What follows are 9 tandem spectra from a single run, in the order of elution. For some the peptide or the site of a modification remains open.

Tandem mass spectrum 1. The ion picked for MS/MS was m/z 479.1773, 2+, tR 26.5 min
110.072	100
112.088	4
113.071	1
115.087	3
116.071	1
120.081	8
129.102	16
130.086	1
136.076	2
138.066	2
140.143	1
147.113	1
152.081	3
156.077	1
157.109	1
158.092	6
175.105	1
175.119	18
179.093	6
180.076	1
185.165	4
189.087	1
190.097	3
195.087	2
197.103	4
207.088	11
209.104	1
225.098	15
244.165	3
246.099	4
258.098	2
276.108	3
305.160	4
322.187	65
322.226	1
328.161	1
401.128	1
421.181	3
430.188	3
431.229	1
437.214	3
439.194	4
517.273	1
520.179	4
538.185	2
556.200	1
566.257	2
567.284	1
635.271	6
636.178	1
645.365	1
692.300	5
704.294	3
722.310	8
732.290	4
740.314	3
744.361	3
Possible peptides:
  HSS(+79.97)EDFR (fairly confident)
Modified residues: phosphorylation on S3 | Precursor mass error: +1.2 ppm | Share of listed intensity explained: 70% | Taxon: Homo sapiens | Stretches of unproven order: H1-S2
What each peak is:
- 110.072: immonium H
- 112.088: immonium R-NH3
- 120.081: immonium F
- 157.109: y1-H2O
- 158.092: y1-NH3
- 175.119: y1
- 197.103: a2
- 207.088: b2-H2O
- 225.098: b2
- 305.160: y2-NH3
- 322.187: y2
- 430.188: precursor-H3PO4++
- 437.214: y3
- 538.185: b5-H3PO4
- 566.257: y4
- 722.310: y6-H3PO4

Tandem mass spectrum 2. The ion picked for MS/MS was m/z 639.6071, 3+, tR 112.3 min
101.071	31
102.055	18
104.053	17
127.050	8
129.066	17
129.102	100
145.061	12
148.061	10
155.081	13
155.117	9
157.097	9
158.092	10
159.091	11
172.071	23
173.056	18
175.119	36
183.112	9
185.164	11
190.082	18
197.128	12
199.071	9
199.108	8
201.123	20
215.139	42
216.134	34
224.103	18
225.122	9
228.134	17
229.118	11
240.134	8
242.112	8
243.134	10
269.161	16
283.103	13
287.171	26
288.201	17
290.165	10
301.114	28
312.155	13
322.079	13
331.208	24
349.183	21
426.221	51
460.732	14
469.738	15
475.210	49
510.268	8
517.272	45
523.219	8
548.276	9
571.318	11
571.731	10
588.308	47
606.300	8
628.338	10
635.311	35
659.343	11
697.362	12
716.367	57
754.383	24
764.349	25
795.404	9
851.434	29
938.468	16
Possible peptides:
  SKAPGS(+79.97)PLS(+79.97)SEGAAGEGVR (tentative)
  SKAPGS(+79.97)PLSS(+79.97)EGAAGEGVR (doubtful)
The fragments leave the site open.
Taxon: Homo sapiens
What each peak is (top candidate):
- 102.055: immonium E
- 158.092: y1-NH3
- 175.119: y1
- 199.108: b2-NH3
- 216.134: b2
- 269.161: b3-H2O
- 287.171: b3
- 322.079: internal PGS(+79.97)
- 331.208: y3
- 510.268: b6-H3PO4
- 517.272: y5
- 588.308: y6
- 606.300: y13-H3PO4++
- 659.343: y7
- 716.367: y8

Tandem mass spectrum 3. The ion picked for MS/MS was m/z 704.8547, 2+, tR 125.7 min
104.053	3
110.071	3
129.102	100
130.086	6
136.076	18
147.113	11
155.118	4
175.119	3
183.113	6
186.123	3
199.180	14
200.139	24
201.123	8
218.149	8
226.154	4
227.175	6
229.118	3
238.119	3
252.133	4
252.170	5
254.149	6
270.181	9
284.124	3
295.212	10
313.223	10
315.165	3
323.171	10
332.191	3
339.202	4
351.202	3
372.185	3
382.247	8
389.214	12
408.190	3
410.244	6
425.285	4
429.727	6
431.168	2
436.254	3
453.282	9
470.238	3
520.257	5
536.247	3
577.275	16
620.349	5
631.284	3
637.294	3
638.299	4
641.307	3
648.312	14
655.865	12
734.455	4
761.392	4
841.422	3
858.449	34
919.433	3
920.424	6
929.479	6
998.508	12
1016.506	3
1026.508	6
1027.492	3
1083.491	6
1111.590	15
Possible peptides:
  AKLS(+79.97)APLAGMGNAK (confident)
Modified residues: phosphorylation on S4 | Precursor mass error: +0.2 ppm | Share of listed intensity explained: 69% | Taxon: Homo sapiens | Stretches of unproven order: A1-K2
What each peak is:
- 104.053: immonium M
- 129.102: y1-H2O
- 130.086: y1-NH3
- 147.113: y1
- 183.113: b2-NH3
- 200.139: b2
- 201.123: y2-NH3
- 218.149: y2
- 295.212: b3-H2O
- 313.223: b3
- 315.165: y3-NH3
- 332.191: y3
- 339.202: internal PLAG
- 372.185: y4-NH3
- 382.247: b4-H3PO4
- 389.214: y4
- 429.727: y9++
- 453.282: b5-H3PO4
- 520.257: y5
- 577.275: y6
- 620.349: y13-H3PO4++
- 631.284: b6-NH3
- 648.312: b6
- 655.865: precursor-H3PO4++
- 734.455: b8-H3PO4
- 761.392: b7
- 841.422: y9-NH3
- 858.449: y9
- 929.479: y10
- 998.508: y11-H3PO4
- 1111.590: y12-H3PO4

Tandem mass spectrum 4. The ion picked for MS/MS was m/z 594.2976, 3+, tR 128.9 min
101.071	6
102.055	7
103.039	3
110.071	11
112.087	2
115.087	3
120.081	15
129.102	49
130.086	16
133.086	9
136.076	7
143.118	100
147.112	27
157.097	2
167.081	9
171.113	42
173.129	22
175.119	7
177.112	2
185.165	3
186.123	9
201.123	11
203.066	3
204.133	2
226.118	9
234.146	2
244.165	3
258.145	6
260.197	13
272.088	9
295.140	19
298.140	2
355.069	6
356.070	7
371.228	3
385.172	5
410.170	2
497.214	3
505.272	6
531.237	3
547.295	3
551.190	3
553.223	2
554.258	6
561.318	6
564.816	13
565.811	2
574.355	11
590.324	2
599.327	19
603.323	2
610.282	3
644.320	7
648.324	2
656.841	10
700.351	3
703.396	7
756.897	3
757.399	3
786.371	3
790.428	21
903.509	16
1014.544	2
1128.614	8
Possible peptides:
  AVLSDS(+79.97)PQLSEGKEIK (confident)
Modified residues: phosphorylation on S6 | Precursor mass error: +3.0 ppm | Share of listed intensity explained: 70% | Taxon: Homo sapiens | Stretches of unproven order: A1-V2, L3-S4, D5-S6, P7-Q8, G12-E14
What each peak is:
- 101.071: immonium Q
- 102.055: immonium E
- 129.102: y1-H2O
- 130.086: y1-NH3
- 143.118: a2
- 147.112: y1
- 171.113: b2
- 173.129: internal LS-CO
- 186.123: internal GK
- 201.123: internal LS
- 203.066: internal SD
- 226.118: internal PQ
- 258.145: internal KE
- 260.197: y2
- 371.228: b4
- 564.816: y10++
- 574.355: y5
- 599.327: y11-H3PO4++
- 656.841: y12-H3PO4++
- 700.351: y13-H3PO4++
- 703.396: y6
- 756.897: y14-H3PO4++
- 757.399: y14-H3PO4++ iso1
- 790.428: y7
- 903.509: y8
- 1014.544: y9-NH3
- 1128.614: y10

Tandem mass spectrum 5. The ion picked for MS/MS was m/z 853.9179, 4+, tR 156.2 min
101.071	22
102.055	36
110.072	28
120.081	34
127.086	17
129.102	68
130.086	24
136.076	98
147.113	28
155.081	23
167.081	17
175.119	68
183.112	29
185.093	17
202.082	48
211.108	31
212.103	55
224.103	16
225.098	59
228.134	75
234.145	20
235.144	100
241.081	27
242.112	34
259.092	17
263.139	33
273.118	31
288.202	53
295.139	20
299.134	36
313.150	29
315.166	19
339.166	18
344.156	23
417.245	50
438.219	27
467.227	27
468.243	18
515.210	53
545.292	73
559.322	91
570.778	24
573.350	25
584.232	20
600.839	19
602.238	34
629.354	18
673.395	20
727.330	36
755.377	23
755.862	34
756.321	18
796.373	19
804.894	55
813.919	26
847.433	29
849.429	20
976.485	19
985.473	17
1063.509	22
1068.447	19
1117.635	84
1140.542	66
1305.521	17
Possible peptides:
  YVPNSTDSPGPSQISNAAVQTT(+79.97)PPHLKPATEK (fairly confident)
Modified residues: phosphorylation on T22 | Precursor mass error: +2.3 ppm | Share of listed intensity explained: 53% | Taxon: Homo sapiens | Stretches of unproven order: Y1-V2, P3-A17, V19-T22, P23-K27, P28-E31
What each peak is:
- 101.071: immonium Q
- 102.055: immonium E
- 110.072: immonium H
- 129.102: y1-H2O
- 130.086: y1-NH3
- 136.076: immonium Y
- 147.113: y1
- 224.103: internal SPG-H2O
- 235.144: a2
- 242.112: internal SPG
- 263.139: b2
- 273.118: internal SNA
- 295.139: internal PSQ-H2O
- 299.134: internal PNS
- 313.150: internal PSQ
- 315.166: internal ISN
- 339.166: internal SPGP
- 344.156: internal SNAA
- 467.227: internal PGPSQ
- 515.210: internal PNSTD
- 545.292: y5
- 559.322: y10++
- 573.350: internal PPHLK
- 600.839: y11-H3PO4++
- 602.238: internal PNSTDS
- 755.377: y13-H2O++
- 755.862: y13-NH3++
- 813.919: y14++
- 849.429: y15++
- 976.485: y18-H2O++
- 1117.635: y10

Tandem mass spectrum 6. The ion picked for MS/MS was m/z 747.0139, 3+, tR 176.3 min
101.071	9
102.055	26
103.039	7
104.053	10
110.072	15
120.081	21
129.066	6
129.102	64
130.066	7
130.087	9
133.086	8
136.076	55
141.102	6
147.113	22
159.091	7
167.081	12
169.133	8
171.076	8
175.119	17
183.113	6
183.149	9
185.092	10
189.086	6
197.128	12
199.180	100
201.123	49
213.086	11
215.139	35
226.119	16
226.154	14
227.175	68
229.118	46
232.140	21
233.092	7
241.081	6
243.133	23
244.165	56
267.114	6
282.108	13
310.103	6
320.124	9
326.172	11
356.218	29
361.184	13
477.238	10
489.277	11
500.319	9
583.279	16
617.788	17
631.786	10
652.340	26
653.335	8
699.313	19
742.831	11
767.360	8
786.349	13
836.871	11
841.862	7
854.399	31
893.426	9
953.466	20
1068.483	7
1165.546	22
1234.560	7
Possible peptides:
  LLELTSSYS(+79.97)PDVSDYKEGR (confident)
Modified residues: phosphorylation on S9 | Precursor mass error: +4.7 ppm | Share of listed intensity explained: 57% | Taxon: Homo sapiens | Stretches of unproven order: L4-S9
What each peak is:
- 102.055: immonium E
- 136.076: immonium Y
- 171.076: internal TS-H2O
- 175.119: y1
- 185.092: internal PD-CO
- 189.086: internal TS
- 197.128: internal LT-H2O
- 199.180: a2
- 213.086: internal PD
- 215.139: internal LT
- 227.175: b2
- 232.140: y2
- 243.133: internal LE
- 356.218: b3
- 361.184: y3
- 477.238: y8++
- 489.277: y4
- 583.279: y10++
- 617.788: y11-H3PO4++
- 652.340: y5
- 699.313: y12-H3PO4++
- 742.831: y13-H3PO4++
- 767.360: y6
- 786.349: y14-H3PO4++
- 836.871: y15-H3PO4++
- 854.399: y7
- 953.466: y8
- 1068.483: y9
- 1165.546: y10
- 1234.560: y11-H3PO4

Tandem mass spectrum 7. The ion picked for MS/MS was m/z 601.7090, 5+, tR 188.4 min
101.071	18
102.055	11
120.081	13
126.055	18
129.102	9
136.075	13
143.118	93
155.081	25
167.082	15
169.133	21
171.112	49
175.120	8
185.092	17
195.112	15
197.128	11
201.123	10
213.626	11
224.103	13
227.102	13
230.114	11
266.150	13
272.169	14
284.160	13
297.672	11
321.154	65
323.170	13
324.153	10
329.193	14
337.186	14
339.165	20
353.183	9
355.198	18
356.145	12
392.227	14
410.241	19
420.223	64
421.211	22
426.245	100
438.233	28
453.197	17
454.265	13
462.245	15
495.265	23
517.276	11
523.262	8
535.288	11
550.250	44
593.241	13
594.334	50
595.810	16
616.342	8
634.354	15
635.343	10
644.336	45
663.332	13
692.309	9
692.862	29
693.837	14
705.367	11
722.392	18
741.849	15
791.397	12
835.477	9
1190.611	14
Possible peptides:
  AVTTVTQSTPVPGPSVPPPEELQVS(+79.97)PGPR (fairly confident)
Modified residues: phosphorylation on S25 | Precursor mass error: +4.4 ppm | Share of listed intensity explained: 71% | Taxon: Homo sapiens | Stretches of unproven order: A1-V2, T3-S15, P17-Q23
What each peak is:
- 101.071: immonium Q
- 102.055: immonium E
- 143.118: a2
- 155.081: internal PG
- 167.082: internal PS-H2O
- 169.133: internal PV-CO
- 171.112: b2
- 175.120: y1
- 185.092: internal PS
- 195.112: internal PP
- 197.128: internal PV
- 201.123: internal VT
- 213.626: y4++
- 227.102: internal PE
- 230.114: internal TQ
- 266.150: internal PSV-H2O
- 272.169: y2
- 284.160: internal PSV
- 297.672: y6-H3PO4++
- 324.153: internal PPE
- 329.193: y3
- 339.165: internal PGPS
- 355.198: b4-H2O
- 356.145: internal PEE
- 426.245: y4
- 438.233: internal PGPSV
- 453.197: internal PPEE
- 454.265: b5-H2O
- 495.265: y5-H3PO4
- 535.288: internal PVPGPS
- 550.250: internal PPPEE
- 593.241: y5
- 594.334: y6-H3PO4
- 595.810: y11-H3PO4++
- 644.336: y12-H3PO4++
- 663.332: internal PPPEEL
- 692.309: y6
- 692.862: y13-H3PO4++
- 722.392: y7-H3PO4
- 741.849: y13++
- 791.397: y14++
- 835.477: y8-H3PO4
- 1190.611: y11-H3PO4

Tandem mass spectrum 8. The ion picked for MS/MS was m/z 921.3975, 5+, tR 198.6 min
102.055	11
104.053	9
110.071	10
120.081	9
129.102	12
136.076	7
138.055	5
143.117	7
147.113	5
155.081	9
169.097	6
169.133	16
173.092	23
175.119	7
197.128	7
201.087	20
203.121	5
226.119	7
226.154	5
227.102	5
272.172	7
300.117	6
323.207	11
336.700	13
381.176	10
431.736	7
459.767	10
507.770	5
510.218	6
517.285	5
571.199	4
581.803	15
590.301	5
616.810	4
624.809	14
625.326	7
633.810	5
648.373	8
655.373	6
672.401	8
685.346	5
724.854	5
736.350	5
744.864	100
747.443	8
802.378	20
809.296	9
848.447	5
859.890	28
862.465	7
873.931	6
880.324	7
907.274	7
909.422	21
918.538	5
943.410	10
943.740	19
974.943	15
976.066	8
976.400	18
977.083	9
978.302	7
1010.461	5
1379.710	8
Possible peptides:
  AEPPKPEVVDS(+79.97)TESIPVS(+79.97)DEDSDAMVDDPNDEDFVPFRPR (doubtful)
  AEPPKPEVVDS(+79.97)TESIPVSDEDS(+79.97)DAMVDDPNDEDFVPFRPR (doubtful)
  AEPPKPEVVDS(+79.97)TES(+79.97)IPVSDEDSDAMVDDPNDEDFVPFRPR (doubtful)
  AEPPKPEVVDST(+79.97)ESIPVS(+79.97)DEDSDAMVDDPNDEDFVPFRPR (doubtful)
The fragments leave the site open.
What each peak is (top candidate):
- 102.055: immonium E
- 104.053: immonium M
- 120.081: immonium F
- 169.133: internal PV-CO
- 173.092: a2
- 175.119: y1
- 197.128: internal PV
- 201.087: b2
- 226.154: internal PK
- 227.102: internal EP
- 272.172: y2
- 323.207: internal PPK
- 336.700: y5++
- 459.767: y7++
- 517.285: y8++
- 571.199: internal PNDED
- 581.803: y9++
- 616.810: b12-H3PO4++
- 648.373: internal PPKPEV
- 655.373: y5-NH3
- 724.854: b14-H3PO4++
- 736.350: y12-NH3++
- 744.864: y12++
- 802.378: y13++
- 848.447: b8
- 859.890: y14++
- 909.422: y15++
- 918.538: y7
- 974.943: y16++
- 1010.461: y17++

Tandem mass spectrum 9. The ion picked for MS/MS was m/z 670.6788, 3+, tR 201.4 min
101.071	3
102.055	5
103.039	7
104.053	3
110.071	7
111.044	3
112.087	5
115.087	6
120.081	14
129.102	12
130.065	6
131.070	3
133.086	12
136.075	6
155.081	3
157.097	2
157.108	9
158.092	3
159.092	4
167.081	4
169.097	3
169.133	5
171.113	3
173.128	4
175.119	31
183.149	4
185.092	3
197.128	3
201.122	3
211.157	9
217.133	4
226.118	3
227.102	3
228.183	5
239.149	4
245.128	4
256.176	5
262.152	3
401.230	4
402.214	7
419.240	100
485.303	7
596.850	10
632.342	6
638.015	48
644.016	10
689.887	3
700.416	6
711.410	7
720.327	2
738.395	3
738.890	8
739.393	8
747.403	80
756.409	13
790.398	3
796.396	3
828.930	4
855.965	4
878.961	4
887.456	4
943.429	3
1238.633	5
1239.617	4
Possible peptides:
  RVPFSLLRGPS(+79.97)WDPFR (fairly confident)
Modified residues: phosphorylation on S11 | Precursor mass error: +5.4 ppm | Share of listed intensity explained: 66% | Taxon: Homo sapiens | Stretches of unproven order: R1-V2, P3-L6, L7-R8, G9-D13, P14-F15
What each peak is:
- 112.087: immonium R-NH3
- 120.081: b2-NH3++
- 155.081: internal GP
- 157.108: y1-H2O
- 158.092: y1-NH3
- 159.092: immonium W
- 169.133: internal VP-CO
- 173.128: internal SL-CO
- 175.119: y1
- 197.128: internal VP
- 201.122: internal SL
- 217.133: internal PF-CO
- 228.183: a2
- 239.149: b2-NH3
- 245.128: internal PF
- 256.176: b2
- 401.230: y3-H2O
- 402.214: y3-NH3
- 419.240: y3
- 485.303: b8++
- 596.850: b11-H3PO4++
- 638.015: precursor-H3PO4+++
- 689.887: b12-H3PO4++
- 700.416: b6
- 747.403: b13-H3PO4++
- 796.396: b13++
- 828.930: y14-H3PO4++

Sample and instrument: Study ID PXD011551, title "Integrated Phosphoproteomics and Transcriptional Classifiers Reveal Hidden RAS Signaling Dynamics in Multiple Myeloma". The sample under study is from Homo sapiens. Sample details: health: multiple myeloma; strain: AMO-1; extract: phosphopeptide enrichment (Fe3+-IMAC). Proteins were cut into peptides with trypsin. Note that the data were acquired on Q Exactive Plus with HCD fragmentation.